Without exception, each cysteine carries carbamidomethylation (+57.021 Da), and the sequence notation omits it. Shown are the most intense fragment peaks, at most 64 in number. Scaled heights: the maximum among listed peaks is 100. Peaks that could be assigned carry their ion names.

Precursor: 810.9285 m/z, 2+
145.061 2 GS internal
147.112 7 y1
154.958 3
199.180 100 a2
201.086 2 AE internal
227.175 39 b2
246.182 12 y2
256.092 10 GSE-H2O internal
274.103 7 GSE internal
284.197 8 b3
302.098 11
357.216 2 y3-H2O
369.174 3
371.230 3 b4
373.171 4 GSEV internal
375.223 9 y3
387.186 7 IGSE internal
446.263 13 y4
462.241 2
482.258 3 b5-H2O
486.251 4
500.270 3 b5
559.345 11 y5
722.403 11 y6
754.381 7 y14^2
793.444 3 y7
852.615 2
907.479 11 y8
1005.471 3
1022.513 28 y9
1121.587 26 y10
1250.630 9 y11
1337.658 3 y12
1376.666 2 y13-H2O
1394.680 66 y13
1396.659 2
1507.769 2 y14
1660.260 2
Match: IIGSEVDNAYLAEVK
Conf.: 99%
Modifications: none
Theoretical neutral mass: 1619.8407 Da
Error: +1.1 ppm
Intensity explained: 93%
Organism: Liquorilactobacillus hordei
Order not fixed by the main ion series: none

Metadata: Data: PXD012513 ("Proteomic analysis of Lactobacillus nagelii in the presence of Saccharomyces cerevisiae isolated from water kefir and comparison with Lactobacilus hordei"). Experimental condition: organism: Liquorilactobacillus hordei; strain: TMW 1.1822; material: whole culture cells; treatment: none (single culture); time: 10 hour; medium: water kefir medium. Digestion was done with trypsin. Fragmentation: HCD; instrument: Q Exactive HF.